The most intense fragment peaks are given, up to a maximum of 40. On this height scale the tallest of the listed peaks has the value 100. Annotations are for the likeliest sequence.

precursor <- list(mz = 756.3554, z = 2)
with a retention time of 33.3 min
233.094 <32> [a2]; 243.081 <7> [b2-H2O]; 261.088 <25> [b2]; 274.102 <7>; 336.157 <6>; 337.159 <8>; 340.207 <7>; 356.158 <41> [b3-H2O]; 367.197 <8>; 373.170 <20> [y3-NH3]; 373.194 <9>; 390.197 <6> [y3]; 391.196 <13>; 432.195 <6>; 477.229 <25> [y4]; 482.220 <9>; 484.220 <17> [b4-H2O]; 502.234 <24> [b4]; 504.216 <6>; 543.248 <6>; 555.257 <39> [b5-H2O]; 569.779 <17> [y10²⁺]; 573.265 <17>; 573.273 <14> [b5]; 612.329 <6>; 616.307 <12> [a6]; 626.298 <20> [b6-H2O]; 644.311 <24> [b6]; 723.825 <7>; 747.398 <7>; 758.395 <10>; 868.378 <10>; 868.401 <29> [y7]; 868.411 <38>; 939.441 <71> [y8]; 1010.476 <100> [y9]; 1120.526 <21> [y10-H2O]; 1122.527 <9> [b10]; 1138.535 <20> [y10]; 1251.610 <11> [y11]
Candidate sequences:
#1 EMLQAAIDYSQDK: very strong
Backbone bonds with an ion: 7 of 12
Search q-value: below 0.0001
Species: Caulobacter vibrioides
Neutral mass: 1510.696 Da
Residues the ladder does not order: E1-M2, I7-Y9, Q11-K13

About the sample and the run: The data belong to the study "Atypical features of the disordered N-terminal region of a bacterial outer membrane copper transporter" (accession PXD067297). This one is from Caulobacter vibrioides NA1000. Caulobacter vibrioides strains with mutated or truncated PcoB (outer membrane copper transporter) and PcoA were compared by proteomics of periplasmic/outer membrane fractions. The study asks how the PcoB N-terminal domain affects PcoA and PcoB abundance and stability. Sample conditions: strain: NA1000; medium: PYE. Cleaved with trypsin. Which instrument? timsTOF Pro.